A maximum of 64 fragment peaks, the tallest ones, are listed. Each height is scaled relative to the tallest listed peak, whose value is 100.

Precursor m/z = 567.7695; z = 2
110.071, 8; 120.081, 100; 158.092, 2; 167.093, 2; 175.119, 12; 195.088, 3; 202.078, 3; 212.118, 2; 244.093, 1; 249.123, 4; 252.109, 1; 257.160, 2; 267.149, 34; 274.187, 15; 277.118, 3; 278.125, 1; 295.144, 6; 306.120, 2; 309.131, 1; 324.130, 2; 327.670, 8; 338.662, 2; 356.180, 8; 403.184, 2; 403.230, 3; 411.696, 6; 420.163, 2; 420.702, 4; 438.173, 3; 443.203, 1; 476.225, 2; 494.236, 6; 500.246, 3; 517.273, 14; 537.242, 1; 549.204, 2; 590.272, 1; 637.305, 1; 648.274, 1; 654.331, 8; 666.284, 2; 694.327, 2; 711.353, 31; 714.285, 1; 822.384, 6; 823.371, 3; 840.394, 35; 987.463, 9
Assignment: FFEGHNEVR
Chance of being right: 99%
Mods: none
Molecular formula: C51H71N15O15
Calculated monoisotopic mass: 1133.5254 Da
Intensity explained: 94%
Bonds covered: 8 of 8
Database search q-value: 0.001
Order not fixed by the main ion series: none
Matched peaks:
- 175.119: y1
- 274.187: y2
- 403.230: y3
- 517.273: y4
- 654.331: y5
- 327.670: y5^2+
- 711.353: y6
- 356.180: y6^2+
- 840.394: y7
- 420.702: y7^2+
- 987.463: y8
- 494.236: y8^2+
- 295.144: b2
- 158.092: y1-NH3
- 257.160: y2-NH3
- 500.246: y4-NH3
- 637.305: y5-NH3
- 694.327: y6-NH3
- 822.384: y7-H2O
- 823.371: y7-NH3
- 411.696: y7-H2O^2+
- 267.149: a2
- 167.093: int GH-CO
- 195.088: int GH
- 244.093: int NE
- 249.123: int FE-CO
- 252.109: int HN
- 277.118: int FE
- 306.120: int EGH-H2O
- 309.131: int GHN
- 324.130: int EGH
- 438.173: int EGHN
- 110.071: imm(H)
- 120.081: imm(F)

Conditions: organism=Chryseobacterium sp. P567. Conditions of this sample: strain: WX1; material: cells; time: 24 h; medium: doxycycline degradation medium. Protease used: trypsin. The instrument was Orbitrap Exploris 480, and the fragmentation method was HCD.